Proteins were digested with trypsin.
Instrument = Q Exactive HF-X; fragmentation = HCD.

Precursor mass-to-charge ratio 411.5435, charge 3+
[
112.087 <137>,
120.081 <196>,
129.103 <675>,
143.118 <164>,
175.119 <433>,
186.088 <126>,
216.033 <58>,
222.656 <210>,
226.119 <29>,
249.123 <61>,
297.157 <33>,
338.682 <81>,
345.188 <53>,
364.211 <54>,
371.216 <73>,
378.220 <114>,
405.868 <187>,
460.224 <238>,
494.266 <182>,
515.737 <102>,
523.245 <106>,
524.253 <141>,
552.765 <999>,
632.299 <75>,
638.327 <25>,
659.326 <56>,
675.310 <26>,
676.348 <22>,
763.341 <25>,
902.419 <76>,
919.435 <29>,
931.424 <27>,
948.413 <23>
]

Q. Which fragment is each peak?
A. 175.12 -> y1 +R, 222.66 -> y3++ +IR, 676.35 -> y5 +CE, 338.68 -> y5++, 919.44 -> y8 +GGE, 460.22 -> y8++, 524.25 -> y9++ +Q, 552.77 -> y10++ +G, 902.42 -> b9, 659.33 -> y5-NH3, 515.74 -> y9-NH3++, 297.16 -> b3-NH3, 405.87 -> precursor-NH3+++, 186.09 -> internal GQ, 112.09 -> imm(R-NH3)

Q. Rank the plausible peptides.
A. KGQGGECEIRR
Confidence: firm

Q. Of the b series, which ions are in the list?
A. b9.

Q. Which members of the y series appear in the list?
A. y1, y3, y5, y8, y9 and y10.

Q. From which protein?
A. Kinesin-like protein KIFC1 (Kifc1, Q9QWT9), residues 480 to 490; the same sequence is also encoded elsewhere (other genes: 1).

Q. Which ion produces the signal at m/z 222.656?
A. m/z 222.656 is due to y3++, that is, the last 3 residues (IRR), charge 2+.